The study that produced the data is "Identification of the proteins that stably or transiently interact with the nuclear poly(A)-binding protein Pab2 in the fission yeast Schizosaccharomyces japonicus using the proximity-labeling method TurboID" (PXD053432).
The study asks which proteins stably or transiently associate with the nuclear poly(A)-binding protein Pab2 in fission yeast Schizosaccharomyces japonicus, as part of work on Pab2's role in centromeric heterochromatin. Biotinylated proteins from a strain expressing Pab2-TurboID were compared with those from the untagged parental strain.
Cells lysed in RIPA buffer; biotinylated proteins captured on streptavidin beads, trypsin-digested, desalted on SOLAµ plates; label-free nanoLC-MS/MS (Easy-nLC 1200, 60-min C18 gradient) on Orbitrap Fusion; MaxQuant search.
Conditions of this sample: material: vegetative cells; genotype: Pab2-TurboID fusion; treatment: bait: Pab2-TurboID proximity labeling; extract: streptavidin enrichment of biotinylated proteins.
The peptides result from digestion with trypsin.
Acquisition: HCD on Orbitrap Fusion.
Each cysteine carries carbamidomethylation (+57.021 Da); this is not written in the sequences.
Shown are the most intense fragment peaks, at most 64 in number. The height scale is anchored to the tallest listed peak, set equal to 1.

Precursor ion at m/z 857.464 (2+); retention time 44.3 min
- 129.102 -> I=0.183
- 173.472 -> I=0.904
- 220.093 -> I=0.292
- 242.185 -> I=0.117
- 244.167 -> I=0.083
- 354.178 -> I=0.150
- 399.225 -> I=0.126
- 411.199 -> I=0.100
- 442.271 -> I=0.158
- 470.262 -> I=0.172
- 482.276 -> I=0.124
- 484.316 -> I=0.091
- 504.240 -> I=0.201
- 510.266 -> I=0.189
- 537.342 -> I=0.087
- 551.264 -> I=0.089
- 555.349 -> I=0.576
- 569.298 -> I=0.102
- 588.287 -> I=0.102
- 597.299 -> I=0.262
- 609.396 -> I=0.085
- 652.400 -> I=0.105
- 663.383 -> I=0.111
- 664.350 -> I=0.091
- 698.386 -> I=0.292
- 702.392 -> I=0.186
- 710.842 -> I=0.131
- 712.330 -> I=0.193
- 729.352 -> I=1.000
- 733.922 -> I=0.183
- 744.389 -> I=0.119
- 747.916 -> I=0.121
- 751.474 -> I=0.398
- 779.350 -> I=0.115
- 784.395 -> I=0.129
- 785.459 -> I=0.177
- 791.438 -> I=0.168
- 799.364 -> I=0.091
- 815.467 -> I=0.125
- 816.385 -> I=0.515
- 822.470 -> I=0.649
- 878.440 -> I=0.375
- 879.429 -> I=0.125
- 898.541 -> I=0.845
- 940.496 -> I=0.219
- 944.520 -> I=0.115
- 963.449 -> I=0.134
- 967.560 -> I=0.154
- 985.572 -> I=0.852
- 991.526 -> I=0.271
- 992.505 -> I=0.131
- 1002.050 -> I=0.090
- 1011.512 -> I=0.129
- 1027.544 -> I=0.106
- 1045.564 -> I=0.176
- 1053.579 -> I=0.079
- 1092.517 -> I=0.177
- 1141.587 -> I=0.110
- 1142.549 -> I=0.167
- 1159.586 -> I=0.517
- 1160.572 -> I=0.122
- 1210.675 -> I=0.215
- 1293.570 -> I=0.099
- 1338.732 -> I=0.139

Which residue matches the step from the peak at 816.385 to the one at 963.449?
Peak-to-peak difference 147.064; matches phenylalanine (F), residue mass 147.068.

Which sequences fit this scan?
LKLEAPVFSPQQGVSN, probability 99%

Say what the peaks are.
729.352 [y7], 985.572 [b9], 898.541 [b8], 555.349 [b5], 1159.586 [y11], 816.385 [y8], 751.474 [b7], 220.093 [y2], 698.386 [b13(2+)], 597.299 [int. PQQGVS], 1210.675 [b11], 504.240 [y5], 712.330 [y7-NH3], 510.266 [int. PQQGV], 791.438 [b15(2+)], 1142.549 [y11-NH3], 967.560 [b9-H2O], 354.178 [int. PQQ], 1338.732 [b12], 963.449 [y9], 747.916 [b14(2+)], 242.185 [b2], 652.400 [b6], 411.199 [int. PQQG], 799.364 [y8-NH3], 484.316 [b4], 537.342 [b5-H2O]

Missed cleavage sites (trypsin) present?
Number missed: 1, directly after K2.

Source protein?
RNA-binding protein (slr1, B6JXA2), residues 398 to 413.